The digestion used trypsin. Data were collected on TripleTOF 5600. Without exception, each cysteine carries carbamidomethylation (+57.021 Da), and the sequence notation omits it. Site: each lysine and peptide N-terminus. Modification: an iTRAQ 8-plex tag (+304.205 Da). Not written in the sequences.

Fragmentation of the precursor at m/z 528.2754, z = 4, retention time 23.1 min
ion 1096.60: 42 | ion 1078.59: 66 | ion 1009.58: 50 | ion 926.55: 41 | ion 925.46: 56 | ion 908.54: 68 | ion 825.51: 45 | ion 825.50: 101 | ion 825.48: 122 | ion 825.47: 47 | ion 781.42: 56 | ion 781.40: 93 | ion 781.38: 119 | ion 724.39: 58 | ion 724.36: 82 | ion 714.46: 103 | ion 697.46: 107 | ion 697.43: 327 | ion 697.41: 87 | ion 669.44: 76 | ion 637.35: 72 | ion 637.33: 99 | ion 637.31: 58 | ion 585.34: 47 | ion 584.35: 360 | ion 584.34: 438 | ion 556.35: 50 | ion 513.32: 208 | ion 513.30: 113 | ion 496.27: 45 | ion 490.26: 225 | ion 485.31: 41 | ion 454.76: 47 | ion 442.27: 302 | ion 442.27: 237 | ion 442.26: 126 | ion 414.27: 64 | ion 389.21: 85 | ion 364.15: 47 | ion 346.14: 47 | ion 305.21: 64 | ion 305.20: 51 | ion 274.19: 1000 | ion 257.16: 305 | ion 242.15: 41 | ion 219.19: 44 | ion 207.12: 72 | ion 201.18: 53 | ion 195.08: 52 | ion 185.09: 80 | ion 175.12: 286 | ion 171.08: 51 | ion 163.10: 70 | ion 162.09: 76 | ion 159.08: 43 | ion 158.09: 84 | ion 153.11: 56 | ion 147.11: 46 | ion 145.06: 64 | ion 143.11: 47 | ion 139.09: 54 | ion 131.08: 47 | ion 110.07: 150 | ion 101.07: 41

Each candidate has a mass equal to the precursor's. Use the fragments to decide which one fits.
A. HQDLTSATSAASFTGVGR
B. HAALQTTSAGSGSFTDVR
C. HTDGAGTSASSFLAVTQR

The answer is B. Counting the matched b and y ions gives 2 for A, 14 for B and 2 for C.

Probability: 99%
Peak annotations: 175.12 = y1 | 274.19 = y2 | 389.21 = y3 | 490.26 = y4 | 637.33 = y5 | 724.36 = y6 | 781.38 = y7 | 442.27 = b1 | 513.32 = b2 | 257.16 = b2++ | 584.35 = b3 | 697.43 = b4 | 825.48 = b5 | 926.55 = b6 | 158.09 = y1-NH3 | 1009.58 = b7-H2O | 1096.60 = b8-H2O | 485.31 = a2 | 556.35 = a3 | 669.44 = a4 | 145.06 = int GS | 242.15 = int LQ | 364.15 = int FTD | 101.07 = imm. Q | 110.07 = imm. H | 305.21 = whole tag